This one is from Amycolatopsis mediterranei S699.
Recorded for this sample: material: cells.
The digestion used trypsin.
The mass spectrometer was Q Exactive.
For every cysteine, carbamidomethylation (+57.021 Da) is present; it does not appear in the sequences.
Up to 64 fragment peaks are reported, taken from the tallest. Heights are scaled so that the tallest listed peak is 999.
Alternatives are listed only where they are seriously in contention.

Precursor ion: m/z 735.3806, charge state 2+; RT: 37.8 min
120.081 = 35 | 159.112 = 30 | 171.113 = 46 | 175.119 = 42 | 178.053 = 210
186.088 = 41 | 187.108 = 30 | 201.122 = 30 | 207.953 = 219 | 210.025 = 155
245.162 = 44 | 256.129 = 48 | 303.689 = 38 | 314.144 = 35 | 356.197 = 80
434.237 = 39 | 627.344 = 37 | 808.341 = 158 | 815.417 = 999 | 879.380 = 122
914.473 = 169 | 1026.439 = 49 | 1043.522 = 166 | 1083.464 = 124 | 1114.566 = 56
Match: LGGQAEVPGAAGTWR (prob. 90%)
Modifications: none
Molecular formula: C64H100N20O20
Theoretical neutral mass: 1468.7423 Da
Mass error: +3.0 ppm
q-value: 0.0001
Source protein: Circadian input-output histidine kinase CikA (RAM_34820, A0A9R0P368)
Location: 354-368
Organism: Amycolatopsis mediterranei
Precursor neutral mass: 1468.747 Da
Ions assigned: 815.417 = y8 | 914.473 = y9 | 1043.522 = y10 | 356.197 = b4 | 1114.566 = y11 | 171.113 = b2 | 175.119 = y1 | 186.088 = internal-GQ | 314.144 = internal-GGQA